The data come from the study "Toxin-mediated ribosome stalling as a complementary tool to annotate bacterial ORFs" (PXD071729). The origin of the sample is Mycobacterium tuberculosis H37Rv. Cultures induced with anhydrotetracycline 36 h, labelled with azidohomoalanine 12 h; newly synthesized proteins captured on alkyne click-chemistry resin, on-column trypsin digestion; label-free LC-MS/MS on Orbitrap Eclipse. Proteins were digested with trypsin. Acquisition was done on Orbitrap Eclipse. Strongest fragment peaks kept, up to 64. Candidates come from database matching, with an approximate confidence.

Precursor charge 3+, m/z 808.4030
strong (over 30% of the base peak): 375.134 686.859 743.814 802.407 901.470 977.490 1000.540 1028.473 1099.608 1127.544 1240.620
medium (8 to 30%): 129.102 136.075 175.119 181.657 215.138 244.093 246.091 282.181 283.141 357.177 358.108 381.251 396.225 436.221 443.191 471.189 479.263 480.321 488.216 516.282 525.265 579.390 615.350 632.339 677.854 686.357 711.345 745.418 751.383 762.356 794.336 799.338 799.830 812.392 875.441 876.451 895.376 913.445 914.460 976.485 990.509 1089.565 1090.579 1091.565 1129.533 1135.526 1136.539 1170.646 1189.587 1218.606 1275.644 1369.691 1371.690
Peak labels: 175.119 is y1 | 632.339 is y6 | 745.418 is y7 | 802.407 is y16++ | 876.451 is y8 | 990.509 is y9 | 1135.526 is b12 | 1136.539 is b12 13C | 1189.587 is y12
Candidate sequences:
  SAGPPPVVDADEVGAANMILTN[Deamidated]GAR (moderate, 80%)